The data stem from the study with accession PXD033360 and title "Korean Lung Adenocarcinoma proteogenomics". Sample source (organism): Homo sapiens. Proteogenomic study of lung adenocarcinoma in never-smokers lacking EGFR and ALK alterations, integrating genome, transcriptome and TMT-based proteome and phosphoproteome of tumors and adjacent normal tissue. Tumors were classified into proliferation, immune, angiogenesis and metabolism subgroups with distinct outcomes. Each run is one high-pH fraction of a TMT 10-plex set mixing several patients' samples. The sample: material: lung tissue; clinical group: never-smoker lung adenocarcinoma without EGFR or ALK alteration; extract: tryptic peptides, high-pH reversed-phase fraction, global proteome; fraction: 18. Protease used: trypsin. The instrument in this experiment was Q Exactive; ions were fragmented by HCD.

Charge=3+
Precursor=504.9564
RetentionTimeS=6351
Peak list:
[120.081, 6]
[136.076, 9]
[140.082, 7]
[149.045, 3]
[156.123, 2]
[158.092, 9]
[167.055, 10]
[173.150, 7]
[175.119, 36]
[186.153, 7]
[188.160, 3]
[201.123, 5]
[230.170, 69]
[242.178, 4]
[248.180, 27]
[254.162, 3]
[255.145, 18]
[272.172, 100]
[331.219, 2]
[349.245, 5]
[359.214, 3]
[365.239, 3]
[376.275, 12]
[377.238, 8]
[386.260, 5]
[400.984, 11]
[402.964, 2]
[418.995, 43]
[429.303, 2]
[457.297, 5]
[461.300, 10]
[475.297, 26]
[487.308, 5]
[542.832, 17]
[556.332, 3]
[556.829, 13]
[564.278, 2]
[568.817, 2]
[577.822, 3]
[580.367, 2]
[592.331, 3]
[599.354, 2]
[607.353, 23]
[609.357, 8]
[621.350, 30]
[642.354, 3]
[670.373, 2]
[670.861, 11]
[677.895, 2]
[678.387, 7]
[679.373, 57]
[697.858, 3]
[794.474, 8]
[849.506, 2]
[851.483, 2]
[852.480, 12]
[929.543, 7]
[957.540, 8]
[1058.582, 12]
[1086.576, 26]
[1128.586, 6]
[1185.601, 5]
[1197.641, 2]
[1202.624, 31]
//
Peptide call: (+229.16)-FQSK(+229.16)YEPR
Chance of being right: 0.99
Modified residues: a TMT 6/10/11-plex tag on the N-terminus and a TMT 6/10/11-plex tag on K4
Formula: C64[13C]8H111N15[15N]2O18
Theoretical neutral mass: 1511.8502 Da
Explained intensity: 44%
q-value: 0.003
Source protein: Protein disulfide-isomerase A4 (PDIA4, P13667)
Protein positions: 363-370
Peaks accounted for: 120.081 [imm F], 136.076 [imm Y], 158.092 [y1-17], 175.119 [y1], 230.170 [whole tag], 254.162 [y2-18], 255.145 [y2-17], 272.172 [y2], 349.245 [a1], 377.238 [b1], 475.297 [b4(2+)], 556.829 [b5(2+)], 564.278 [y4], 568.817 [y7(2+)], 592.331 [b3], 621.350 [b6(2+)]